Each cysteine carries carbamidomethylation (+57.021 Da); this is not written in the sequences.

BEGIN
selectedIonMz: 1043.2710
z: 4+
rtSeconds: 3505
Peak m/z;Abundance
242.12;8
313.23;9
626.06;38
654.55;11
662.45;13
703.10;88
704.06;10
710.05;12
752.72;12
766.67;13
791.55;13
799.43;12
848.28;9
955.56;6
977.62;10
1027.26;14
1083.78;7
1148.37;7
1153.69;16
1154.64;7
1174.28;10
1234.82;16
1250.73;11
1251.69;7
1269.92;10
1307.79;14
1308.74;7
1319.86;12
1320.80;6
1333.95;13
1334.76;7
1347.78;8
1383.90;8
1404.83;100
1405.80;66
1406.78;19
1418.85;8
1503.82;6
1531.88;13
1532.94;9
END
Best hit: LQAVHLEGEKEIAIYQ[+0.9840]DDLEGDAQVPGPPTGVHASEISR - 0.35; LQAVHLEGEKEIAIYQDDLEGDAQ[+0.9840]VPGPPTGVHASEISR - 0.30; LQAVHLEGEKEIAIYQDDLEGDAQVPGPPTGVHASEISR at M+1 - 0.25
Taxon: Homo sapiens
Interpreted peaks under the best match: {"y7": 799.43, "y9": 955.56, "y11": 1153.69, "y12": 1250.73, "y13": 1307.79, "y13(2+)": 654.55, "y14": 1404.83, "y14(2+)": 703.10, "y15": 1503.82, "y15(2+)": 752.72, "y23(2+)": 1174.28, "b2": 242.12, "b3": 313.23, "b7": 791.55, "b9": 977.62, "b12": 1347.78, "b13": 1418.85, "b13(2+)": 710.05, "b14": 1531.88, "b14(2+)": 766.67, "b15(2+)": 848.28, "b25(2+)": 1383.90, "a12": 1319.86, "y19(3+) or y12(2+)": 626.06, "y6 or b6": 662.45, "b11 or b22(2+)": 1234.82, "y11+i": 1154.64, "y12+i": 1251.69, "y13+i": 1308.74, "y14+i": 1405.80, "b14+i": 1532.94}

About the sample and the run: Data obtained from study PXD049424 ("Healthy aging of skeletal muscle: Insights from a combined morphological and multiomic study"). Species sampled: Homo sapiens. Proteolysis: trypsin. The mass spectrometer used was Orbitrap Fusion Lumos, with HCD as the fragmentation method. Low-resolution MS/MS; allow 0.5 m/z on fragment masses.